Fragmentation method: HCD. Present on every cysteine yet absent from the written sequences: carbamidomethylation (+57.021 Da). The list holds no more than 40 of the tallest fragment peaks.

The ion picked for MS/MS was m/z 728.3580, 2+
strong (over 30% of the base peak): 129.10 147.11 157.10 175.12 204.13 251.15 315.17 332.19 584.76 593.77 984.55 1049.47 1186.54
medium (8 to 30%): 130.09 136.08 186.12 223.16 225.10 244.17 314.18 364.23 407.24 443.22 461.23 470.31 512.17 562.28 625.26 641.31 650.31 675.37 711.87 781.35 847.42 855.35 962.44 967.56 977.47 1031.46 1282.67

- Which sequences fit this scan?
  [+43.0058]-ILHSDGDLTEQGK
Chance of being right: 99%

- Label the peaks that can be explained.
  y1 +K = 147.11, y2 +G = 204.13, y3 +Q = 332.19, y4 +E = 461.23, y5 +T = 562.28, y6 +L = 675.37, y8 +GD = 847.42, y9 +D = 962.44, y10 +S = 1049.47, y11 +H = 1186.54, y11^2+ = 593.77, y12^2+ +L = 650.31, b1 +[+43.0058]-I = 157.10, b3 +LH = 407.24, b7 = 781.35, y1-17 = 130.09, y2-18 = 186.12, y3-18 = 314.18, y3-17 = 315.17, y4-18 = 443.22, y10-18 = 1031.46, y11-18^2+ = 584.76, y12-18^2+ = 641.31, b9-18 = 977.47, a1 = 129.10, internal-LH-28 = 223.16, internal-HS = 225.10, internal-LH = 251.15

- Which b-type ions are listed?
  b1, b3 and b7.

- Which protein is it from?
  Sister chromatid cohesion protein PDS5 homolog B (PDS5B, Q9NTI5), residues 857 to 869.

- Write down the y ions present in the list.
  y1, y2, y3, y4, y5, y6, y8, y9, y10, y11 and y12.

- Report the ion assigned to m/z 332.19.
  The identity of the m/z 332.19 peak is y3: the last 3 residues (QGK), charge 1+.